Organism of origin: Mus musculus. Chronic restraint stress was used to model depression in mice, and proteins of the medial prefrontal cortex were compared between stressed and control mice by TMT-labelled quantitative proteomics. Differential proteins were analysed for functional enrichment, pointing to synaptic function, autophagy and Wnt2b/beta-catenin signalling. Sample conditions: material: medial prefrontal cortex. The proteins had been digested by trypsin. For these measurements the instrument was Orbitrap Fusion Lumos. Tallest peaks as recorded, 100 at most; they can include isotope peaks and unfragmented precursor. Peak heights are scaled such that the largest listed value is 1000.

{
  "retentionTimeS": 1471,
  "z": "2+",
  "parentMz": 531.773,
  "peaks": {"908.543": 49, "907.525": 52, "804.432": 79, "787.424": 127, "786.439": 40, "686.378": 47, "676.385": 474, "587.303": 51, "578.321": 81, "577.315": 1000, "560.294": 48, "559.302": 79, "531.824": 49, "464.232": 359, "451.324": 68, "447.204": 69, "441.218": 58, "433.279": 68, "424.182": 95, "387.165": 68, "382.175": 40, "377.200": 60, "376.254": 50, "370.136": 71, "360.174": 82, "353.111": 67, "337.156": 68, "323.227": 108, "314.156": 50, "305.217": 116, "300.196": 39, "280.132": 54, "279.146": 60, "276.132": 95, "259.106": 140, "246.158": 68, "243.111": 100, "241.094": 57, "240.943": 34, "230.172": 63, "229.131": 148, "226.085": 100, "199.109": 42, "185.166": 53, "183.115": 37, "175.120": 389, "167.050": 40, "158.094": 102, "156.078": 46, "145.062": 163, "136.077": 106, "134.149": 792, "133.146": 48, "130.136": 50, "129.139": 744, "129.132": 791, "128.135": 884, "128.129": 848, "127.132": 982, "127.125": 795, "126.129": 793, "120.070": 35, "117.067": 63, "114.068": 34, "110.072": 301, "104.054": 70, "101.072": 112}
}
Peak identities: 101.072 [Imm-Q]; 104.054 [Imm-M]; 117.067 [a2]; 145.062 [b2]; 158.094 [y1-NH3]; 175.120 [y1]; 229.131 [y2-NH3]; 241.094 [b3-H2O]; 246.158 [y2]; 259.106 [b3]; 300.196 [int VLS]; 360.174 [y3-NH3]; 370.136 [b4-NH3]; 377.200 [y3]; 387.165 [b4]; 447.204 [y4-NH3]; 464.232 [y4]; 559.302 [y5-H2O]; 560.294 [y5-NH3]; 577.315 [y5]; 578.321 [y5+i]; 676.385 [y6]; 786.439 [y7-H2O]; 787.424 [y7-NH3]
Candidate peptides:
1) SGNQVLSMAR: secure, 99%
Mods: none | Calculated monoisotopic mass: 1061.5288 Da | Source protein: Copine-9 (Cpne9, Q1RLL3) | Location: 503-512 | Species: Mus musculus | Measured neutral mass: 1061.531 Da